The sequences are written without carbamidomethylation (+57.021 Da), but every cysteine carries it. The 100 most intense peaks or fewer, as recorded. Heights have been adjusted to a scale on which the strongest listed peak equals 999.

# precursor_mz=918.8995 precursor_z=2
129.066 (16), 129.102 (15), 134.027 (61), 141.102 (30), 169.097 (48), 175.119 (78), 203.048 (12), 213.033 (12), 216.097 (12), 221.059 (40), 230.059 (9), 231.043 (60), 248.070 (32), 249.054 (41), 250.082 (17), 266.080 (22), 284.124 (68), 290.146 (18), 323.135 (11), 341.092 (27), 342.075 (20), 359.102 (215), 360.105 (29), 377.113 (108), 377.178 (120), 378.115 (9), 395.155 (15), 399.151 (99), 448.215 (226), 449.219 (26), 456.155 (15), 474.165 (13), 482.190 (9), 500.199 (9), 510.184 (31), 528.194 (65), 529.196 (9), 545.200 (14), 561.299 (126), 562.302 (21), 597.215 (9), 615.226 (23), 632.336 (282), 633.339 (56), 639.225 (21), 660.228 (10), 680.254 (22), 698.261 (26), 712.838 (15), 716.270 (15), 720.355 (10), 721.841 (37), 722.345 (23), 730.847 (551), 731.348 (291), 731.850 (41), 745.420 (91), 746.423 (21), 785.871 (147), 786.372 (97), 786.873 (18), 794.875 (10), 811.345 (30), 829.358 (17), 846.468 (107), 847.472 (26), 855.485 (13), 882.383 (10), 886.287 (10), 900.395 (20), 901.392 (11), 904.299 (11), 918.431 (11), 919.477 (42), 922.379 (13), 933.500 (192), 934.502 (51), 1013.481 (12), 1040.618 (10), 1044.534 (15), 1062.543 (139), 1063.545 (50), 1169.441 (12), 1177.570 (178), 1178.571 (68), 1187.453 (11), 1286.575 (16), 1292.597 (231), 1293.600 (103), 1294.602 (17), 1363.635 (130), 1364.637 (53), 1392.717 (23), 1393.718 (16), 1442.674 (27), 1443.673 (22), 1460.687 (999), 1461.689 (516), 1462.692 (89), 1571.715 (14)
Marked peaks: 175.119 y1 | 290.146 y2 | 377.178 y3 | 448.215 y4 | 561.299 y5 | 632.336 y6 | 745.420 y7 | 846.468 y8 | 933.500 y9 | 1062.543 y10 | 1177.570 y11 | 1292.597 y12 | 1363.635 y13 | 1460.687 y14 | 730.847 y14++ | 248.070 b2 | 377.113 b3 | 474.165 b4 | 545.200 b5 | 660.228 b6 | 904.299 b8 | 1044.534 y10-H2O | 1442.674 y14-H2O | 721.841 y14-H2O++ | 1571.715 y15-H2O | 230.059 b2-H2O | 359.102 b3-H2O | 456.155 b4-H2O | 886.287 b8-H2O | 1187.453 b11-H2O | 141.102 int(PA-CO) | 169.097 int(PA) | 284.124 int(PAD) | 360.105 int(DDE) | 399.151 int(PADD) | 528.194 int(PADDE) | 615.226 int(PADDES) | 378.115 b3 13C | 449.219 y4 13C | 529.196 int(PADDE) 13C | 562.302 y5 13C | 633.339 y6 13C | 722.345 y14-H2O++ 13C | 731.348 y14++ 13C | 731.850 y14++ 13C2 | 746.423 y7 13C | 847.472 y8 13C | 934.502 y9 13C | 1063.545 y10 13C | 1178.571 y11 13C | 1293.600 y12 13C | 1294.602 y12 13C2 | 1364.637 y13 13C | 1443.673 y14-H2O 13C | 1461.689 y14 13C | 1462.692 y14 13C2
What it could be:
1. CSQ(deam)PADDESTIALASDR, fairly high
PTMs: deamidation on Q3
Calculated monoisotopic mass: 1835.7843 Da
Precursor mass error: +0.1 ppm
Matched intensity: 85%
Bond coverage: 15 of 16
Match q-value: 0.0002
From protein: Protein MrgA (mrgA, P73321)
Residues: 124-140

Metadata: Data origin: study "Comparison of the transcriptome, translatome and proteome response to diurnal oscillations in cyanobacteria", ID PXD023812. The sample material stems from Synechocystis sp. PCC 6803 substr. GT-I. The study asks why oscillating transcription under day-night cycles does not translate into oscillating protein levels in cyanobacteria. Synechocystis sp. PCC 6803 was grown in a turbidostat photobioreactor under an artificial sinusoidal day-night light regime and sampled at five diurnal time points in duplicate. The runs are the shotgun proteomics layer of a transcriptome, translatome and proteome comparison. The digesting enzyme was trypsin. For these measurements the instrument was Q Exactive HF and fragmentation was done by HCD.